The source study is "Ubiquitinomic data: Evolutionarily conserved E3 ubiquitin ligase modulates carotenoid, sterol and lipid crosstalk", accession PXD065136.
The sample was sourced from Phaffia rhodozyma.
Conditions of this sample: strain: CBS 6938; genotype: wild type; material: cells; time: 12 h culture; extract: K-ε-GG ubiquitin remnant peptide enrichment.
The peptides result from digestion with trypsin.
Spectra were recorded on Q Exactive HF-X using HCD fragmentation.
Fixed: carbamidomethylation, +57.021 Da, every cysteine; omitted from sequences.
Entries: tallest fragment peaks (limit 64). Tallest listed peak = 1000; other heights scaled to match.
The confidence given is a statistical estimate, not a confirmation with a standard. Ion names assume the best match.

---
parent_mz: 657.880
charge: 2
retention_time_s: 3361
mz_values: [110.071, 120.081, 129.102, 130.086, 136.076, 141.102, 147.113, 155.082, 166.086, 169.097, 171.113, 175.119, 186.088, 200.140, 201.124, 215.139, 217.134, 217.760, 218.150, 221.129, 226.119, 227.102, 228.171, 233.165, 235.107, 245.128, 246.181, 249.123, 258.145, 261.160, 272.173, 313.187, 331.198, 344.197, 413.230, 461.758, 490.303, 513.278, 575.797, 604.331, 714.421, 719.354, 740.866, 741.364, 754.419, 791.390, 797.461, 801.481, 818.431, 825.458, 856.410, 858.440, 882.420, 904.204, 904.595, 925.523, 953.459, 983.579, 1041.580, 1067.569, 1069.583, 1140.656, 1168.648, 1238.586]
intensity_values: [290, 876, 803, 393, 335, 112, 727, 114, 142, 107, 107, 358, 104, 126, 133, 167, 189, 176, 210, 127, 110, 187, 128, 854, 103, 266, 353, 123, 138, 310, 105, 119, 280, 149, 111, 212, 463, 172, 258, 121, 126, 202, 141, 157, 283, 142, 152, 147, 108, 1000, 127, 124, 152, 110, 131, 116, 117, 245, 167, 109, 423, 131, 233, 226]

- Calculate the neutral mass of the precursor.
  It comes to 1313.745 Da, via (m/z − 1.00728) × 2.

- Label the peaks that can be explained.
  147.113: y_1
246.181: y_2
490.303: y_4
513.278: b_4
754.419: b_7
825.458: b_8
413.230: b_8 2+
461.758: b_9 2+
1069.583: b_10
1168.648: b_11
129.102: y_1-H2O
130.086: y_1-NH3
228.171: y_2-H2O
714.421: y_7-NH3
797.461: a_8
1041.580: a_10
1140.656: a_11
313.187: int. AGIA
344.197: int. PFV
120.081: F immonium

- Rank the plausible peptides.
  LRQDAGIAPFVK
Reliability: 99%
Other possibilities: none close

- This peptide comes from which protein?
  Ammonium-dependent carbamoyl phosphate synthetase (A0A0F7SR08), residues 1054 to 1065.

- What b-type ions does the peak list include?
  b4, b7, b8, b9, b10 and b11.

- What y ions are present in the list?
  y1, y2 and y4.

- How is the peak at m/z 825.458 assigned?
  The annotation at m/z 825.458 is b_8, which stands for the first 8 residues (LRQDAGIA), charge 1+.